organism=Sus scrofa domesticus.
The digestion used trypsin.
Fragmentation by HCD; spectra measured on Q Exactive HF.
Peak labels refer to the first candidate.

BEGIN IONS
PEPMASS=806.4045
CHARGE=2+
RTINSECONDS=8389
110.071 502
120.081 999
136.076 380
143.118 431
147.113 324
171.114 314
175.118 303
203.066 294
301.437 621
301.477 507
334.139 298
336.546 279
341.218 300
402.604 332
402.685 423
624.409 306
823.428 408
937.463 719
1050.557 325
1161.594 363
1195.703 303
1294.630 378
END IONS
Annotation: 175.12 is y1 +R; 823.43 is y7; 937.46 is y8 +N; 1050.56 is y9 +I; 1294.63 is y11 +DE; 171.11 is b2 +VA; 1161.59 is y10-H2O; 143.12 is a2; 334.14 is internal AFD; 120.08 is Imm-F
Shortlist:
- VAFDEINSFLTEAR [fairly confident]
Chemical formula: C72H110N18O24 | Precursor mass error: +0.3 ppm | Matched intensity: 50% | Backbone bonds with an ion: 6 of 13 | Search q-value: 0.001 | Order not fixed by the main ion series: V1-A2, D4-E5, S8-A13